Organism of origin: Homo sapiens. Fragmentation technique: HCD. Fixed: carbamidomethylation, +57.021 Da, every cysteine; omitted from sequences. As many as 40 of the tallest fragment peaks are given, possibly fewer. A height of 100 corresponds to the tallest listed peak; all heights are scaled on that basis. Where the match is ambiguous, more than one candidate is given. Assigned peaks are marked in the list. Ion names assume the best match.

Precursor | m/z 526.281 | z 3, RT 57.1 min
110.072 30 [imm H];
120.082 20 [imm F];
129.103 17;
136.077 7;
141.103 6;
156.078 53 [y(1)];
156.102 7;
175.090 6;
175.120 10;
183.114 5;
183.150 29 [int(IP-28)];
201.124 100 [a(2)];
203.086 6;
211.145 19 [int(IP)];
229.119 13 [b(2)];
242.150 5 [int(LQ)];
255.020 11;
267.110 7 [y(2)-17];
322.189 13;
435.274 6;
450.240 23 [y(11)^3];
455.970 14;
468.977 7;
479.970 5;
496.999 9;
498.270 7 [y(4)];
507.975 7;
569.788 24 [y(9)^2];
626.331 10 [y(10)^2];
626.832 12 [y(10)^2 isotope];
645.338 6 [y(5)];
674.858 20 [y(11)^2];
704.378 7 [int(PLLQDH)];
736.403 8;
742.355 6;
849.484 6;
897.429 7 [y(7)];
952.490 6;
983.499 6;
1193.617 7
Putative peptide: DIPLLQDHFTLQH
Confidence in the match: secure
Runners-up: none
Formula: C72H109N19O21
Share of listed intensity explained: 69%
Bonds covered: 7 of 12
Protein match: Disintegrin and metalloproteinase domain-containing protein 21 (ADAM21, Q9UKJ8)
Measured neutral mass: 1575.821 Da